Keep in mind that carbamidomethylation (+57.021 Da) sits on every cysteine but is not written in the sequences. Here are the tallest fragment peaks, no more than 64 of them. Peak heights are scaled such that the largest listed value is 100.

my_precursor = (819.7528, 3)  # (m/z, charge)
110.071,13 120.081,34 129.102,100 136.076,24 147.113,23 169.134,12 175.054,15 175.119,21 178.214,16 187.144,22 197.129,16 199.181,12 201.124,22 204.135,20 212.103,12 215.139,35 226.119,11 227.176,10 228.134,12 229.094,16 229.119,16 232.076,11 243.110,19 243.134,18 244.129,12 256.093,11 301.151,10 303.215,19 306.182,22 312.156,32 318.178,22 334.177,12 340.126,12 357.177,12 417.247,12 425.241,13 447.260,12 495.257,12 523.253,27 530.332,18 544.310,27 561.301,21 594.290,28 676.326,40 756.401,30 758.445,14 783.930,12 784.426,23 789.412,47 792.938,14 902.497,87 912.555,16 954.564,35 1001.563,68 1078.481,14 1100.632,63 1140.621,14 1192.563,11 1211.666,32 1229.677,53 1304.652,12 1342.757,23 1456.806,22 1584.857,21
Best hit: (ac)-MGGNQQTIQNLEVVLIDEEKR selected as M+1
Conf.: 80%
Not ruled out: (ac)-MGGN(deam)QQTIQNLEVVLIDEEKR - 5%
A deamidated peptide is hard to tell from a heavier isotope of the unmodified one.
Annotated peaks, taking the likeliest candidate: 175.119: y(1)+, 229.094: GGN internal, 303.215: y(2)+, 357.177: NLE internal, 561.301: y(4)+, 676.326: y(5)+, 783.930: y(13)-H2O++, 784.426: y(13)-NH3++, 789.412: y(6)+, 792.938: y(13)++, 902.497: y(7)+, 1001.563: y(8)+, 1100.632: y(9)+, 1211.666: y(10)-H2O+, 1229.677: y(10)+, 1342.757: y(11)+, 1456.806: y(12)+, 1584.857: y(13)+

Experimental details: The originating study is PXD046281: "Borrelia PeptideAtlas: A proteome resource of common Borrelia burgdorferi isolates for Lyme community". Material from Borreliella burgdorferi was analysed. Recorded for this sample: run type: fraction series; strain: B31-5A4; extract: total proteome, high pH reversed-phase fractionation; fraction: fraction 13.